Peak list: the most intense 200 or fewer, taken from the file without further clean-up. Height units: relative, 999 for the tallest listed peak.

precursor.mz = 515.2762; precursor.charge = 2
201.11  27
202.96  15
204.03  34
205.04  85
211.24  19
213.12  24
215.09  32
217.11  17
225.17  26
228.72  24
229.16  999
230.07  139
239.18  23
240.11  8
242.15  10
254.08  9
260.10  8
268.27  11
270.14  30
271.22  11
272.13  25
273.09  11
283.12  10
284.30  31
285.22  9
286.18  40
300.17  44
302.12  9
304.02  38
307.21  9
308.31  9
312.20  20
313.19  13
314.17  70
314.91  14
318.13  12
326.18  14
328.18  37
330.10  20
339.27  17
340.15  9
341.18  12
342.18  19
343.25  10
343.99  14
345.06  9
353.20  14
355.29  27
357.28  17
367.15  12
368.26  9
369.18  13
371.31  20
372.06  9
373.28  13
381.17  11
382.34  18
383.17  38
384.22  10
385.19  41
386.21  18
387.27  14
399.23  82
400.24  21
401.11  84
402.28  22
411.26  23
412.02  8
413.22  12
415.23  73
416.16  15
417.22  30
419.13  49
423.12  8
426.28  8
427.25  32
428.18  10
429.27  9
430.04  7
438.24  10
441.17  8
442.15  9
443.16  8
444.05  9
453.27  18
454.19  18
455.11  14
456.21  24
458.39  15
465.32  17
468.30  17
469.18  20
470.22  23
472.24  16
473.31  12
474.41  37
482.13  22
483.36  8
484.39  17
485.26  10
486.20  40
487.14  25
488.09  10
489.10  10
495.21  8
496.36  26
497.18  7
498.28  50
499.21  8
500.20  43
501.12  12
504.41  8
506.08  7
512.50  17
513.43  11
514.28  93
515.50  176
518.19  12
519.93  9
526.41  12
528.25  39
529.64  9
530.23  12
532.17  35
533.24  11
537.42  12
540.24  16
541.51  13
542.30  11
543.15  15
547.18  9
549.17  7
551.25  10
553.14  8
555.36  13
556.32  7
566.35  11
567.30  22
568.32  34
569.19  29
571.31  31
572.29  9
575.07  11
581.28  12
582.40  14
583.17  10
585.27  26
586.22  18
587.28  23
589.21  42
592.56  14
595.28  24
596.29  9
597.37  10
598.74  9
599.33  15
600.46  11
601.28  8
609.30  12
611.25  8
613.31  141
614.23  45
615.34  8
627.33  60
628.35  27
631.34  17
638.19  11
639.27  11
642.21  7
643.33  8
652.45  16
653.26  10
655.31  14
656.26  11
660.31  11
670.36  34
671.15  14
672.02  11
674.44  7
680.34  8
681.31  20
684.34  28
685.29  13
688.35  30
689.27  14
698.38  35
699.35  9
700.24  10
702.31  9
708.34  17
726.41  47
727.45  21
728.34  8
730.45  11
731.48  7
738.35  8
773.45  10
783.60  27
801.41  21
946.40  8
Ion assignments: y4 (417.22); y5 +D (532.17); y8 +GLV (801.41); b2 +VE (229.16); b3 +G (286.18); b4 +L (399.23); b5 +V (498.28); b6 +D (613.31); b7 +A (684.34); y3-H2O (328.18); y7-H2O (726.41); b6-H2O (595.28); a2 (201.11); b5 13C (499.21); y5 13C (533.24); b6-H2O 13C (596.29); b6 13C (614.23); b7 13C (685.29); y7-H2O 13C (727.45)
Peptide call: VEGLVDAVDI [0.99]
Molecular formula: C45H76N10O17 | Intensity explained: 32% | Bonds covered: 6 of 9 | Measured neutral mass: 1028.538 Da | Cleavage: one end was not made by the enzyme | Order taken from the database: V1-E2, V8-I10

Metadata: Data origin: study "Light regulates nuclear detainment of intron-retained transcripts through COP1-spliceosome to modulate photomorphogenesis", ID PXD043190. Sample from Arabidopsis thaliana. Recorded for this sample: genotype: DCS6 overexpression (YFP tag); treatment: immunoprecipitation bait DCS6 (YFP tag). The peptides come from proteins digested with trypsin. Instrument: Orbitrap Fusion (fragmentation by HCD). Expect fragment mass errors of up to 0.5 m/z.